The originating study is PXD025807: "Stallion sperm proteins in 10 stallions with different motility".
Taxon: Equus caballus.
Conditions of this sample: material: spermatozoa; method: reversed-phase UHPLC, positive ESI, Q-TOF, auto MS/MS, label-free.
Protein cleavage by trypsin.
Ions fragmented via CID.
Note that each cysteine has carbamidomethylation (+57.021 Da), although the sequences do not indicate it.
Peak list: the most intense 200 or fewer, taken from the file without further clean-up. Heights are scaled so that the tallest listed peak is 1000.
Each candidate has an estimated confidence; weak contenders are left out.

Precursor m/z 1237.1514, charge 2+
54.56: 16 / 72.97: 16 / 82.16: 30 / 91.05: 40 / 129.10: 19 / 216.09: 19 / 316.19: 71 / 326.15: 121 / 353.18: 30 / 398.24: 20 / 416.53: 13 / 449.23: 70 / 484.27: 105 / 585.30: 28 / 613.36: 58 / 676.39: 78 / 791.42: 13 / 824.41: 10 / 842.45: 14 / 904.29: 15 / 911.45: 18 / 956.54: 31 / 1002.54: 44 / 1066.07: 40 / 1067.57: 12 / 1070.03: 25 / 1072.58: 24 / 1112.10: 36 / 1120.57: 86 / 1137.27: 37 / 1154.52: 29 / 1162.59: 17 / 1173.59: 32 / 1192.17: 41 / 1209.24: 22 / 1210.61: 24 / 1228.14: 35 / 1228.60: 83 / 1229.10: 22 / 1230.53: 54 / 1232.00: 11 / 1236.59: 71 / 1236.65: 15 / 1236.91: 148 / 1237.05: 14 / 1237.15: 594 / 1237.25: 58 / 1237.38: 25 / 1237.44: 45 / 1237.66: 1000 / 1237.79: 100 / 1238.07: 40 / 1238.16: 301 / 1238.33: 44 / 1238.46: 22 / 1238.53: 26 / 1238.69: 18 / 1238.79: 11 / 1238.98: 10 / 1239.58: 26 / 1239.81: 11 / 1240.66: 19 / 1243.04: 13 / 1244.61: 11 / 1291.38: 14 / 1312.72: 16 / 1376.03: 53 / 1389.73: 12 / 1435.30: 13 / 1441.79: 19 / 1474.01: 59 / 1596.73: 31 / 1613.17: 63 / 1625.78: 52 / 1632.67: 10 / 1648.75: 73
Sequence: (+42.01)-STIKEQLIENLIEEDKVSQSK
How sure: 90%
Modified residues: acetylation on the N-terminus
Molecular formula: C106H181N27O40
Monoisotopic mass: 2472.2959 Da
Error: -3.1 ppm
Share of listed intensity explained: 25%
Cleavages seen: 7 of 20
Protein: L-lactate dehydrogenase (LDHC, A0A5F5PIH4)
Precursor neutral mass: 2472.288 Da
Stretches of unproven order: S1-L7, I8-E9, N10-L11, I12-E14, K16-V17, S18-Q19, S20-K21
Fragment annotation:
129.10 y1-H2O
316.19 a3
449.23 y4
484.27 internal EQLI
676.39 y6
791.42 y7
842.45 b7
1067.57 b9-NH3
1120.57 b19^2
1162.59 y10
1228.14 precursor-H2O^2
1237.15 precursor^2
1389.73 y12